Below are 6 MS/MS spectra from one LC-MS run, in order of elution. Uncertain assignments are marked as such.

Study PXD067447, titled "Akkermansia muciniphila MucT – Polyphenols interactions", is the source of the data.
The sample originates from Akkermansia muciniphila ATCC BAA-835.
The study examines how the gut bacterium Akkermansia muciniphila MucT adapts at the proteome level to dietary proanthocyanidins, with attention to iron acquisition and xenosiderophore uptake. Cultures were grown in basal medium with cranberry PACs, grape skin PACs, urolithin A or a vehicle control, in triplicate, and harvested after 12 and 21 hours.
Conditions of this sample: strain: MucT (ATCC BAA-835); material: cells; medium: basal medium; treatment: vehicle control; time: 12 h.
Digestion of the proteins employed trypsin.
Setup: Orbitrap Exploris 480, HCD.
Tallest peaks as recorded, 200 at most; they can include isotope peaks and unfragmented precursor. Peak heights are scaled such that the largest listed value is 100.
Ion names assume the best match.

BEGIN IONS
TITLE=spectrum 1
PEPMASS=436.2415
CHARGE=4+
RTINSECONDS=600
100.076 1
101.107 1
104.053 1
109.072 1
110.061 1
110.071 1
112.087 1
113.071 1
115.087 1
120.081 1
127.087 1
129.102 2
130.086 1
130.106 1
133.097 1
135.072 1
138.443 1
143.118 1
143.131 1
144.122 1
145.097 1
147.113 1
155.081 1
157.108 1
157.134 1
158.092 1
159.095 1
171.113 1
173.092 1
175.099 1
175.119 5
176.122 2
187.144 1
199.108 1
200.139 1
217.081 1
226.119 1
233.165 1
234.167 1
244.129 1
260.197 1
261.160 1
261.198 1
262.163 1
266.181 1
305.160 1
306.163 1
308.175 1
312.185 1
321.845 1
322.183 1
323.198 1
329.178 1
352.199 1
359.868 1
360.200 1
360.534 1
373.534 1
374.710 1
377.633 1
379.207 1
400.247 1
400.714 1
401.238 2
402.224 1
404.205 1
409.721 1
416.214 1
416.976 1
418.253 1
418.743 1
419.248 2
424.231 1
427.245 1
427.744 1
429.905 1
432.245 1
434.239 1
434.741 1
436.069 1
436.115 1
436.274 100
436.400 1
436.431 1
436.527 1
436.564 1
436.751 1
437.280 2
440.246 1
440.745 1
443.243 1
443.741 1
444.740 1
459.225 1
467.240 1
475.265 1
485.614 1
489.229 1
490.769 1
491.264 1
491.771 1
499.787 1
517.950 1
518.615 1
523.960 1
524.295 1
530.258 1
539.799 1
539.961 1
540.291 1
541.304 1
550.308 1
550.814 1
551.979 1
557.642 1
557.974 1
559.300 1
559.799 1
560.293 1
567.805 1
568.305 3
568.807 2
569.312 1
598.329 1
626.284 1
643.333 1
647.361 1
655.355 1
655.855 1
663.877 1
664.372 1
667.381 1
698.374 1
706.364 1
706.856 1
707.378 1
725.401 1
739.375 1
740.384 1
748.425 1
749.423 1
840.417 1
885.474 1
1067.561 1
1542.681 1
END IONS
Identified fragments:
147.113 → y1
260.197 → y2
432.245 → y4
647.361 → y6
748.425 → y7
374.710 → y7^2+
885.474 → y8
443.243 → y8^2+
499.787 → y9^2+
550.308 → y10^2+
663.877 → y12^2+
485.614 → y13^3+
523.960 → y14^3+
557.642 → y15^3+
173.092 → b2
416.214 → b4
530.258 → b5
643.333 → b6
129.102 → y1-18
130.086 → y1-17
434.239 → y8-18^2+
491.264 → y9-17^2+
541.304 → y10-18^2+
598.329 → y11-17^2+
655.355 → y12-17^2+
155.081 → b2-18
145.097 → a2
352.199 → internal TIH
101.107 → imm(K)
110.071 → imm(H)
130.106 → y1-18 M+1
261.198 → y2 M+1
434.741 → y8-18^2+ M+1
443.741 → y8^2+ M+1
491.771 → y9-17^2+ M+1
524.295 → y14^3+ M+1
550.814 → y10^2+ M+1
557.974 → y15^3+ M+1
655.855 → y12-17^2+ M+1
749.423 → y7 M+1
Hits:
  ATDKNITIHTSKGDIK (99%)

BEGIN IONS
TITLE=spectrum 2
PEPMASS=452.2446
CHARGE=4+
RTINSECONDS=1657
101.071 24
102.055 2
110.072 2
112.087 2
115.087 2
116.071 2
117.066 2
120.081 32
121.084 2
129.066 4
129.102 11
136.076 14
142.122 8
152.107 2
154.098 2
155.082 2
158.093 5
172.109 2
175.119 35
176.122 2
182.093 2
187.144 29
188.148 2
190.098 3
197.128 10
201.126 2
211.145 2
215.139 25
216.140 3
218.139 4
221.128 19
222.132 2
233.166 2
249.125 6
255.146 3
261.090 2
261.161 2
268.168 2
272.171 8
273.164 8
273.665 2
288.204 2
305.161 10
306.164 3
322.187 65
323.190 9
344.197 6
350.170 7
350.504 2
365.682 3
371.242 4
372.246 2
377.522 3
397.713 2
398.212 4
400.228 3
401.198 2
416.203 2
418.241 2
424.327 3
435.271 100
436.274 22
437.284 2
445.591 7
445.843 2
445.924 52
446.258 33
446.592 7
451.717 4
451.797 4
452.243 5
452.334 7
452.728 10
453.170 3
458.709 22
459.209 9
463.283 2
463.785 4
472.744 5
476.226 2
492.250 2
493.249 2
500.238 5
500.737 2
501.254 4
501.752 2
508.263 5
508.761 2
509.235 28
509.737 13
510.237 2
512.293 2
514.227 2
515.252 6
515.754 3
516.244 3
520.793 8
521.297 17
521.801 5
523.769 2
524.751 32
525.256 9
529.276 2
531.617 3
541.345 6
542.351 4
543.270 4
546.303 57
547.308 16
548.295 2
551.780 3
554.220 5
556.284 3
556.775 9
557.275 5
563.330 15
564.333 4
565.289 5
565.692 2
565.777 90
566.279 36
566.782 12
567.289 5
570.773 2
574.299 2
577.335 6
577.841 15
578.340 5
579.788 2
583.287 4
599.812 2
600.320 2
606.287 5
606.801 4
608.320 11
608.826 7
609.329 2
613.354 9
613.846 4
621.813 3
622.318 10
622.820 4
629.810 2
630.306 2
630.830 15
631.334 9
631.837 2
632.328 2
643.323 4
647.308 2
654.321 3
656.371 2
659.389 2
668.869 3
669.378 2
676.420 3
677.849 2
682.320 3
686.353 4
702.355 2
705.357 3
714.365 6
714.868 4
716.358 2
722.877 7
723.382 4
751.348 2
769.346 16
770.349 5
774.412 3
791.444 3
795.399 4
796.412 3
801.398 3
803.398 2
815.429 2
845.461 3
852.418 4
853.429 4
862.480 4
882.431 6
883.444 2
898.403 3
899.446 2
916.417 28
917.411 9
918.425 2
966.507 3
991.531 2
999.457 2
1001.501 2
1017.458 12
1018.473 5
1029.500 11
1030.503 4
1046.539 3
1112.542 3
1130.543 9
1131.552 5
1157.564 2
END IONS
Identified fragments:
175.119 → y1
322.187 → y2
435.271 → y3
218.139 → y3^2+
563.330 → y4
676.420 → y5
791.444 → y6
862.480 → y7
991.531 → y8
722.877 → y12^2+
796.412 → y13^2+
215.139 → b2
577.335 → b5
472.744 → b8^2+
508.263 → b9^2+
1130.543 → b10
565.777 → b10^2+
377.522 → b10^3+
622.318 → b11^2+
686.353 → b12^2+
158.093 → y1-17
305.161 → y2-17
418.241 → y3-17
546.303 → y4-17
659.389 → y5-17
774.412 → y6-17
845.461 → y7-17
556.284 → y9-17^2+
606.801 → y10-17^2+
714.365 → y12-17^2+
197.128 → b2-18
344.197 → b3-18
1112.542 → b10-18
556.775 → b10-18^2+
187.144 → a2
452.243 → prec^4+
221.128 → internal TF-28
233.166 → internal LF-28
249.125 → internal TF
261.161 → internal LF
453.170 → internal HEAD
101.071 → imm(Q)
102.055 → imm(E)
110.072 → imm(H)
112.087 → imm(R-17)
120.081 → imm(F)
121.084 → imm(F) M+1
176.122 → y1 M+1
188.148 → a2 M+1
222.132 → internal TF-28 M+1
306.164 → y2-17 M+1
323.190 → y2 M+1
436.274 → y3 M+1
508.761 → b9^2+ M+1
547.308 → y4-17 M+1
557.275 → b10-18^2+ M+1
564.333 → y4 M+1
566.279 → b10^2+ M+1
566.782 → b10^2+ M+2
622.820 → b11^2+ M+1
714.868 → y12-17^2+ M+1
723.382 → y12^2+ M+1
1131.552 → b10 M+1
Hits:
  ITFSKTHEADLQLFR (99%)

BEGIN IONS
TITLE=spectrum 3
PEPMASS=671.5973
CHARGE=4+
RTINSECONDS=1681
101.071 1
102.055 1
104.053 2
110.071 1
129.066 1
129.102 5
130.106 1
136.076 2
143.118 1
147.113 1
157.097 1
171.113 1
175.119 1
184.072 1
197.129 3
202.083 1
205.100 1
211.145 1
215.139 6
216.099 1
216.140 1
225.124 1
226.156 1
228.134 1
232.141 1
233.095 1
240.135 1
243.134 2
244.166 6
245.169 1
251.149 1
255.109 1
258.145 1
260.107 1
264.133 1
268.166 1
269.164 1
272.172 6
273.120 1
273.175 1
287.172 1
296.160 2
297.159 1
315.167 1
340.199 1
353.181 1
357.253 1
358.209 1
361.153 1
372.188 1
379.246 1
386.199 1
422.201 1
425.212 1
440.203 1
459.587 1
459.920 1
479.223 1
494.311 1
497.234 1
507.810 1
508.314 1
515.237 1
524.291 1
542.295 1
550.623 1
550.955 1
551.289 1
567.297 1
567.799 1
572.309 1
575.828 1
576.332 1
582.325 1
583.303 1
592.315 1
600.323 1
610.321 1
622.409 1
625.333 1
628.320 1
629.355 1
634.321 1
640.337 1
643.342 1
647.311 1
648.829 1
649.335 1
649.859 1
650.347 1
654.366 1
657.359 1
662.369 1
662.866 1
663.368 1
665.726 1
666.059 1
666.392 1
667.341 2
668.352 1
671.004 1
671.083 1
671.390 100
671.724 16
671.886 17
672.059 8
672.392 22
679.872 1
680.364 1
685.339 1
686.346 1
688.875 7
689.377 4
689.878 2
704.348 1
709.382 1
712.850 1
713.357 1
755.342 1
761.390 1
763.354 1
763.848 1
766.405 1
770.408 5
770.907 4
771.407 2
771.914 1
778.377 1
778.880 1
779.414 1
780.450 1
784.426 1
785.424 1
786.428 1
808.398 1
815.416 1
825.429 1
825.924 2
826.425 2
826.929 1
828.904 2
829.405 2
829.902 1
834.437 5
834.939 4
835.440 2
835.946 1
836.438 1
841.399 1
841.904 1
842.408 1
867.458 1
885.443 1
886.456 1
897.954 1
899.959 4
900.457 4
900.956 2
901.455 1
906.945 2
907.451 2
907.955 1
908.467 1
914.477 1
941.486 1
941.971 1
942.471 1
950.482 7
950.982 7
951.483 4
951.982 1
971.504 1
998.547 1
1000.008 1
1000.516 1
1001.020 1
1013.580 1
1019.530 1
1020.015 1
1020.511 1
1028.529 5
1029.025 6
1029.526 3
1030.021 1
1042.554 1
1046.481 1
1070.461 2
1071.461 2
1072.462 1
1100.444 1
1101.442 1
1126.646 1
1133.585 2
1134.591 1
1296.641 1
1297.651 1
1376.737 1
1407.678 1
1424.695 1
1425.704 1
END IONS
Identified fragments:
147.113 → y1
244.166 → y2
357.253 → y3
494.311 → y4
622.409 → y5
575.828 → y9^2+
1376.737 → y11
688.875 → y11^2+
459.587 → y11^3+
770.408 → y12^2+
834.437 → y13^2+
899.959 → y14^2+
950.482 → y15^2+
1000.008 → y16^2+
1028.529 → y17^2+
243.134 → b2
784.426 → b9
129.102 → y1-18
226.156 → y2-18
679.872 → y11-18^2+
680.364 → y11-17^2+
825.429 → y13-18^2+
825.924 → y13-17^2+
941.486 → y15-18^2+
941.971 → y15-17^2+
1019.530 → y17-18^2+
1020.015 → y17-17^2+
225.124 → b2-18
296.160 → b3-18
353.181 → b4-18
497.234 → b6-18
610.321 → b7-18
766.405 → b9-18
867.458 → b10-18
102.055 → a1
215.139 → a2
667.341 → prec-17^4+
129.066 → internal AG
143.118 → internal GI-28
157.097 → internal GV
171.113 → internal GI
184.072 → internal GSG-18
202.083 → internal GSG
205.100 → internal TM-28
211.145 → internal LP
216.099 → internal AGS
228.134 → internal GIG
233.095 → internal TM
240.135 → internal SGI-18
251.149 → internal HL
258.145 → internal SGI
260.107 → internal MQ
273.120 → internal AGSG
315.167 → internal GSGI
361.153 → internal TMQ
379.246 → internal KHL
101.071 → imm(Q)
104.053 → imm(M)
110.071 → imm(H)
136.076 → imm(Y)
130.106 → y1-18 M+1
216.140 → a2 M+1
245.169 → y2 M+1
459.920 → y11^3+ M+1
576.332 → y9^2+ M+1
689.377 → y11^2+ M+1
689.878 → y11^2+ M+2
770.907 → y12^2+ M+1
771.407 → y12^2+ M+2
771.914 → y12^2+ M+3
785.424 → b9 M+1
786.428 → b9 M+2
826.425 → y13-17^2+ M+1
826.929 → y13-17^2+ M+2
834.939 → y13^2+ M+1
835.440 → y13^2+ M+2
835.946 → y13^2+ M+3
900.457 → y14^2+ M+1
900.956 → y14^2+ M+2
901.455 → y14^2+ M+3
942.471 → y15-17^2+ M+1
950.982 → y15^2+ M+1
951.483 → y15^2+ M+2
951.982 → y15^2+ M+3
1000.516 → y16^2+ M+1
1001.020 → y16^2+ M+2
1020.511 → y17-17^2+ M+1
1029.025 → y17^2+ M+1
1029.526 → y17^2+ M+2
1030.021 → y17^2+ M+3
Hits:
  ELAGSGIGVTMQYPEARWDKHLPK (99%)

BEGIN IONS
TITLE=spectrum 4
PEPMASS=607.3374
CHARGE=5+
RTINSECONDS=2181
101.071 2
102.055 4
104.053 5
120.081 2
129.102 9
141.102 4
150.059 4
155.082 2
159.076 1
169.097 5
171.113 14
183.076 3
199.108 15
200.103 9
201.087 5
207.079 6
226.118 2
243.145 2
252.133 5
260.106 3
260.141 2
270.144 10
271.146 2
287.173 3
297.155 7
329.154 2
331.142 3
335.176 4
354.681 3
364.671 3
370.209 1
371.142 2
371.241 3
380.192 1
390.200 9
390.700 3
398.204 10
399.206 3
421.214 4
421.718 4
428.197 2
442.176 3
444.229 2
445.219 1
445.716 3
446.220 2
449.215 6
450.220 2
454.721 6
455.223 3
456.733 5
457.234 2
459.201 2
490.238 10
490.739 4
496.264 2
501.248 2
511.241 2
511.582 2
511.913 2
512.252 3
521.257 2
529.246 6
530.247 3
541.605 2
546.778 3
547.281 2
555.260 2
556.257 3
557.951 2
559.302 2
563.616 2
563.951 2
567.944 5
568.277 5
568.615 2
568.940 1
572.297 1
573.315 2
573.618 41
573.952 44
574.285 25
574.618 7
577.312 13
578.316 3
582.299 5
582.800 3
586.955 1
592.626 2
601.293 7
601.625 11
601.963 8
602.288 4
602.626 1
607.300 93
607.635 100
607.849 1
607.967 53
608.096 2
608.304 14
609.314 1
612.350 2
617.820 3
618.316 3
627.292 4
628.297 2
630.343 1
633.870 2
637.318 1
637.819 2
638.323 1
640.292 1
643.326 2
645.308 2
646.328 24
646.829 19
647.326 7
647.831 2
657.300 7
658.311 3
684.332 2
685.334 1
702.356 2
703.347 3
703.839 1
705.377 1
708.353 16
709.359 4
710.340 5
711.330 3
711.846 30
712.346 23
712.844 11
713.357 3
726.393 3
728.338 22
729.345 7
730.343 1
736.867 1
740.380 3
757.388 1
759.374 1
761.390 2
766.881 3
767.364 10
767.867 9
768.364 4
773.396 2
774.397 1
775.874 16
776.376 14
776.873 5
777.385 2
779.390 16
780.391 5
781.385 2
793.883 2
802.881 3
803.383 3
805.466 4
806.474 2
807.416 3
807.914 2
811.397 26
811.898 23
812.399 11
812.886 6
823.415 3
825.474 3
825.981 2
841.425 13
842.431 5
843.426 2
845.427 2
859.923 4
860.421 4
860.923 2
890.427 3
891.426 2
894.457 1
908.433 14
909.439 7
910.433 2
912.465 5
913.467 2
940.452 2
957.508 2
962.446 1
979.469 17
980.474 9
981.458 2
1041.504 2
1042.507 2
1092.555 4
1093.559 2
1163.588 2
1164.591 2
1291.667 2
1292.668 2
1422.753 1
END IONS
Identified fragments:
496.264 → y4
805.466 → y7
633.870 → y11^2+
825.474 → y15^2+
260.141 → b2
612.350 → b6
726.393 → b7
101.071 → imm(Q)
104.053 → imm(M)
120.081 → imm(F)
806.474 → y7 M+1
825.981 → y15^2+ M+1
Hits:
  MKAAPINPADINFVQGVYGLKPVLPHSR (60%)
Probably mixed in: TPAQMGAALAEAMKNKGM, charge 3, m/z 607.30; its peaks: y1 150.059, b2 199.108, y2 207.079, b3 270.144, y3 335.176, b4 398.204, y4 449.215, b5 529.246, y5 577.312, b7 657.300, y6 708.353, b8 728.338, y7 779.390, b9 841.425, y8 908.433, y9 979.469, b11 1041.504, y10 1092.555, y11 1163.588

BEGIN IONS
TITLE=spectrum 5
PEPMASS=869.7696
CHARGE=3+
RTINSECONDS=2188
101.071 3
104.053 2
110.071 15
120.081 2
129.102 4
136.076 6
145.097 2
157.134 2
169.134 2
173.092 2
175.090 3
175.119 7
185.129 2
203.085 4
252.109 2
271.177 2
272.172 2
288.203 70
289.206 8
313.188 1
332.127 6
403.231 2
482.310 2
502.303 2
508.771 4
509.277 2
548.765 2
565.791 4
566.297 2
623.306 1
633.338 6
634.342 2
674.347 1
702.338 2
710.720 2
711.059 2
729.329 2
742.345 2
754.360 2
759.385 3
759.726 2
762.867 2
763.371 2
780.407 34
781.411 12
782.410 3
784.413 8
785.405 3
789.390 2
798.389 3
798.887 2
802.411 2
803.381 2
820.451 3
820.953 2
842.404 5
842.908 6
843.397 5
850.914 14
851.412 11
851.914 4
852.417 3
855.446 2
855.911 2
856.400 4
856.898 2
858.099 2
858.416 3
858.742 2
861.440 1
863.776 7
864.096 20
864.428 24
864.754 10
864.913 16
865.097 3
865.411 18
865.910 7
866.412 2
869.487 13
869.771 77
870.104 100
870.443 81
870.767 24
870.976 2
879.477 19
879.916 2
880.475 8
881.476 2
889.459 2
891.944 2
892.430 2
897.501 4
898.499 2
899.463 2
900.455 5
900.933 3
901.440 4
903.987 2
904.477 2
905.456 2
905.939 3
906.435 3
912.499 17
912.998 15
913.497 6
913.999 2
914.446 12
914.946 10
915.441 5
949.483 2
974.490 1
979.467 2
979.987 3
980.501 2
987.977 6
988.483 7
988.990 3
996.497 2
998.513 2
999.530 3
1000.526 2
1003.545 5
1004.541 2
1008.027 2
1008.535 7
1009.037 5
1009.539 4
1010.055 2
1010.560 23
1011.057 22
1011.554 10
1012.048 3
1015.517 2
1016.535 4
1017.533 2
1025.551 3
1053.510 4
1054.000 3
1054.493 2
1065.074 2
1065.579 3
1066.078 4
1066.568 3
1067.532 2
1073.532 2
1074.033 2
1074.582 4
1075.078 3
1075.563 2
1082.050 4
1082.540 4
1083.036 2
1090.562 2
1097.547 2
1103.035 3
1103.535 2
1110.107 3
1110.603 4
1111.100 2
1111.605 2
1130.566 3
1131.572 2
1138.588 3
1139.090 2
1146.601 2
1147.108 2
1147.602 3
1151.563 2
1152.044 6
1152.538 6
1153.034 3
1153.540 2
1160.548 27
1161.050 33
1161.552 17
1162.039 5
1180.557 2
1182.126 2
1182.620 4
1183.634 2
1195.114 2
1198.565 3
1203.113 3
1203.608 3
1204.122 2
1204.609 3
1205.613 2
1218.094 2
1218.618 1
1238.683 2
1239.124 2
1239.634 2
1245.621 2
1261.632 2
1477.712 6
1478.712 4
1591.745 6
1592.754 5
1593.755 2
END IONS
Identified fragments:
175.119 → y1
288.203 → y2
403.231 → y3
502.303 → y4
633.338 → y5
780.407 → y6
879.477 → y7
1016.535 → y8
508.771 → y8^2+
1130.566 → y9
565.791 → y9^2+
623.306 → y10^2+
702.338 → y12^2+
979.987 → y17^2+
1082.050 → y19^2+
1138.588 → y20^2+
1203.113 → y21^2+
802.411 → y21^3+
203.085 → b2
332.127 → b3
904.477 → b8
1003.545 → b9
1090.562 → b10
1261.632 → b12
1477.712 → b14
1591.745 → b15
864.913 → b16^2+
914.446 → b17^2+
987.977 → b18^2+
1053.510 → b19^2+
1103.035 → b20^2+
1160.548 → b21^2+
271.177 → y2-17
998.513 → y8-18
843.397 → y15-18^2+
855.911 → b16-18^2+
856.400 → b16-17^2+
905.939 → b17-17^2+
979.467 → b18-17^2+
1152.044 → b21-17^2+
175.090 → a2
864.096 → prec-17^3+
869.771 → prec^3+
252.109 → internal NH
104.053 → imm(M)
110.071 → imm(H)
120.081 → imm(F)
289.206 → y2 M+1
509.277 → y8^2+ M+1
566.297 → y9^2+ M+1
634.342 → y5 M+1
781.411 → y6 M+1
782.410 → y6 M+2
856.898 → b16-17^2+ M+1
864.428 → prec-17^3+ M+1
865.411 → b16^2+ M+1
865.910 → b16^2+ M+2
866.412 → b16^2+ M+3
870.104 → prec^3+ M+1
870.443 → prec^3+ M+2
880.475 → y7 M+1
881.476 → y7 M+2
906.435 → b17-17^2+ M+1
914.946 → b17^2+ M+1
915.441 → b17^2+ M+2
988.483 → b18^2+ M+1
988.990 → b18^2+ M+2
1004.541 → b9 M+1
1017.533 → y8 M+1
1103.535 → b20^2+ M+1
1131.572 → y9 M+1
1139.090 → y20^2+ M+1
1152.538 → b21-17^2+ M+1
1153.034 → b21-17^2+ M+2
1153.540 → b21-17^2+ M+3
1161.050 → b21^2+ M+1
1161.552 → b21^2+ M+2
1203.608 → y21^2+ M+1
1478.712 → b14 M+1
1592.754 → b15 M+1
1593.755 → b15 M+2
Hits:
  MAELGFRVVSNGTDNHVFMVDLR (99%)

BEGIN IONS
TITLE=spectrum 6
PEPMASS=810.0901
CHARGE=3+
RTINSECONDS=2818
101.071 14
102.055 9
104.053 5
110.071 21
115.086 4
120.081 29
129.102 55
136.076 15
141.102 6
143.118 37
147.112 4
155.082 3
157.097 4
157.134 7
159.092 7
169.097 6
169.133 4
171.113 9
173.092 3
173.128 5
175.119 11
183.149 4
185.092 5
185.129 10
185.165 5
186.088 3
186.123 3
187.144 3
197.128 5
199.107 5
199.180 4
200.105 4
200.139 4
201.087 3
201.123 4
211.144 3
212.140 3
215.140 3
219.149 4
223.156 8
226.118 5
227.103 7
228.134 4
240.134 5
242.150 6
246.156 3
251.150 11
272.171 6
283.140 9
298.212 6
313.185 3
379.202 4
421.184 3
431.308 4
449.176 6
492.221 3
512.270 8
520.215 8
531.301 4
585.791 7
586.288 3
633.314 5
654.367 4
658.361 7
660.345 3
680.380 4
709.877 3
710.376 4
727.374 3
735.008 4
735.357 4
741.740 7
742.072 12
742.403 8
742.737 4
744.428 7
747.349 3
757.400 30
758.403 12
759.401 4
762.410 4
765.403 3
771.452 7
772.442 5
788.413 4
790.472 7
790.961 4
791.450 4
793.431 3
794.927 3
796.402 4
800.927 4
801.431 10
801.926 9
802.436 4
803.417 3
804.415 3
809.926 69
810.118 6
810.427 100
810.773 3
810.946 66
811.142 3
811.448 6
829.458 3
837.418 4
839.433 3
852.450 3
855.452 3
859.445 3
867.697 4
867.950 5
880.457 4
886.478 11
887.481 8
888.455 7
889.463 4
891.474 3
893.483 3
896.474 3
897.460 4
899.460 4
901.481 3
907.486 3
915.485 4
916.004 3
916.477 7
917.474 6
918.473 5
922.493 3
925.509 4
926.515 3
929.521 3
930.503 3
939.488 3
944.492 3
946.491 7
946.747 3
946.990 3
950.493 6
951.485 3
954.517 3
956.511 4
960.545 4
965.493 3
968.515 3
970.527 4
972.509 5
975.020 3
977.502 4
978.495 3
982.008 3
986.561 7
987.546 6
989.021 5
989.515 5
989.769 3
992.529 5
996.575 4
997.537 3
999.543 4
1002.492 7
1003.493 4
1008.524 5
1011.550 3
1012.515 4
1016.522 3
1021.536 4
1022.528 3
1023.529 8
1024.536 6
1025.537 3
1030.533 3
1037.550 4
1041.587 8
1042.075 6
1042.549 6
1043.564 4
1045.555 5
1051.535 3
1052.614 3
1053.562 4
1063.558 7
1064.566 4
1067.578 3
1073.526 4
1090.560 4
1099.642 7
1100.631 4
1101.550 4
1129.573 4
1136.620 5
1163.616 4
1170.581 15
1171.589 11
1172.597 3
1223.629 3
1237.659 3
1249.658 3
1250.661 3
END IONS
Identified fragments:
175.119 → y1
246.156 → y2
531.301 → y4
660.345 → y5
757.400 → y6
379.202 → y6^2+
888.455 → y7
1002.492 → y8
1073.526 → y9
1170.581 → y10
585.791 → y10^2+
185.129 → b2
298.212 → b3
157.134 → a2
283.140 → internal PAN
101.071 → imm(Q)
102.055 → imm(E)
104.053 → imm(M)
120.081 → imm(F)
159.092 → imm(W)
586.288 → y10^2+ M+1
758.403 → y6 M+1
759.401 → y6 M+2
889.463 → y7 M+1
1003.493 → y8 M+1
1171.589 → y10 M+1
1172.597 → y10 M+2
Hits:
  ALLVGLTEQFGEPANMPEWVAR (90%)